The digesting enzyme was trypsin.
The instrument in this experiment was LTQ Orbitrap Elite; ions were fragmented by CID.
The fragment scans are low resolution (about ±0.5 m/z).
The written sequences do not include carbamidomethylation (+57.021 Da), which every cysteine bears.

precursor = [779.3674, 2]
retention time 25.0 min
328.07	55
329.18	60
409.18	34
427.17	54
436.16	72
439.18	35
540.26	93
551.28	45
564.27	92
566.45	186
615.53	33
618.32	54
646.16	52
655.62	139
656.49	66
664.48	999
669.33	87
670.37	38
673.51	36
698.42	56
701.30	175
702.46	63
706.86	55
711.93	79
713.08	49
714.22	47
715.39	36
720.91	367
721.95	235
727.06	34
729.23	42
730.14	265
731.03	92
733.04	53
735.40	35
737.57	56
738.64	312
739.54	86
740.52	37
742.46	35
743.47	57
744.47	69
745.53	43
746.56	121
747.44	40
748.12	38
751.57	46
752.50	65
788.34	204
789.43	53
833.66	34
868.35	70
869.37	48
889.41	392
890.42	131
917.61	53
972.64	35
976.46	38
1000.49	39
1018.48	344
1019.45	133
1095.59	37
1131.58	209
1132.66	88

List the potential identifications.
#1 DDPVLETSHQNFR | very high, 99%

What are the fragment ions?
328.07  b3
409.18  b4-H2O
427.17  b4
540.26  b5
564.27  y4
566.45  y9++
664.48  y11++
669.33  b6
670.37  b6 M+1
701.30  y5
702.46  y5 M+1
788.34  y6
789.43  y6 M+1
889.41  y7
890.42  y7 M+1
976.46  b9-H2O
1000.49  y8-H2O
1018.48  y8
1019.45  y8 M+1
1131.58  y9
1132.66  y9 M+1

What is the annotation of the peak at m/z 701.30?
mz=701.30; ion=y5; description=the last 5 residues (HQNFR), charge 1+

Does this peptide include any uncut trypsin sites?
No site was missed.

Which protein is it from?
Zinc finger protein 202 (ZNF202, O95125), residues 38 to 50.

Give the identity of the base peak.
m/z: 664.48 | Ion: y11++ | Description: the last 11 residues (PVLETSHQNFR), charge 2+